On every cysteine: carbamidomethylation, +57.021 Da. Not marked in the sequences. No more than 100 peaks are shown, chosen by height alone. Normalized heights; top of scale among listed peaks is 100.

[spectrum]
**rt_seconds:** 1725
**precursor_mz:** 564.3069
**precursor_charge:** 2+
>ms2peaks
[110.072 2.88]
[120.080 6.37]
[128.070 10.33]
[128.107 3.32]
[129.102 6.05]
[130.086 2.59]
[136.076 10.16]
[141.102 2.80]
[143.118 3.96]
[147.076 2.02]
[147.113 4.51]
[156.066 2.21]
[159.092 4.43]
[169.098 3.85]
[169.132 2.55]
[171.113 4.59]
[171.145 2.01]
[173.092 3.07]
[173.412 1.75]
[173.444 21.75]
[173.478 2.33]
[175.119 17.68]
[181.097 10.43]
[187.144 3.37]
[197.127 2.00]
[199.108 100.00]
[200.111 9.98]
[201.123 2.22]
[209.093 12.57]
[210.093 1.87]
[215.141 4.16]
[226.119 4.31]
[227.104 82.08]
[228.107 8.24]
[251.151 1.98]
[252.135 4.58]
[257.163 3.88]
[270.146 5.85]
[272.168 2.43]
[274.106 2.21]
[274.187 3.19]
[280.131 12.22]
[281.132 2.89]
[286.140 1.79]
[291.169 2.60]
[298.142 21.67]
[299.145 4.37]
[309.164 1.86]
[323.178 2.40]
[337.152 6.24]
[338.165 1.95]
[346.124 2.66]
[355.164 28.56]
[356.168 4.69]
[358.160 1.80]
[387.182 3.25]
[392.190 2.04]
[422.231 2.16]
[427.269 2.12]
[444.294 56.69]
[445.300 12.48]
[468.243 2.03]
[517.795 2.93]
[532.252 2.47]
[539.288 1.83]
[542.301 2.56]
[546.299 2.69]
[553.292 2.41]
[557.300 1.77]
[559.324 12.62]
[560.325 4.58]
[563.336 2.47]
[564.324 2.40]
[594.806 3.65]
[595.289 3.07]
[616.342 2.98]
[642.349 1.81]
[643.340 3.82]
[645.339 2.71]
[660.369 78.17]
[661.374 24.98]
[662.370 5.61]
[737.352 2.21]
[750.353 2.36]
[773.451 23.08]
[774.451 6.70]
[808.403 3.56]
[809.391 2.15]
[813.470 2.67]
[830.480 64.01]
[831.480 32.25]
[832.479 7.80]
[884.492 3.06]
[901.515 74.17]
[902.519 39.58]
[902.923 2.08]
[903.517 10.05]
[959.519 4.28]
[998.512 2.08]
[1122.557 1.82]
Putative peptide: [Delta:H(2)C(2)]-EAAGITDGLVR [good, 85%] / something unlisted [speculative, 15%]
Precursor neutral mass: 1126.599 Da
Fragment ions: a1 at 128.070, internal GI-28 at 143.118, b1 at 156.066, internal GI at 171.113, y1 at 175.119, internal IT-28 at 187.144, a2 at 199.108, a2 M+1 at 200.111, b2-18 at 209.093, internal IT at 215.141, b2 at 227.104, b2 M+1 at 228.107, y2-17 at 257.163, a3 at 270.146, internal TDG at 274.106, y2 at 274.187, b3-18 at 280.131, b3-18 M+1 at 281.132, internal DGL at 286.140, b3 at 298.142, b3 M+1 at 299.145, b4-18 at 337.152, b4 at 355.164, b4 M+1 at 356.168, y4-17 at 427.269, y4 at 444.294, y4 M+1 at 445.300, b5 at 468.243, y5-17 at 542.301, y5 at 559.324, y5 M+1 at 560.325, y6-18 at 642.349, y6-17 at 643.340, y6 at 660.369, y6 M+1 at 661.374, y7 at 773.451, y7 M+1 at 774.451, y8 at 830.480, y8 M+1 at 831.480, y8 M+2 at 832.479, y9-17 at 884.492, y9 at 901.515, y9 M+1 at 902.519, y9 M+2 at 903.517

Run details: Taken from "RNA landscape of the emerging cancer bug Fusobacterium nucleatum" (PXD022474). This sample is of Fusobacterium nucleatum subsp. nucleatum ATCC 23726 origin. Conditions of this sample: strain: ATCC 23726. Protein cleavage by trypsin. Instrument used: Orbitrap Fusion. Fragmentation used: HCD.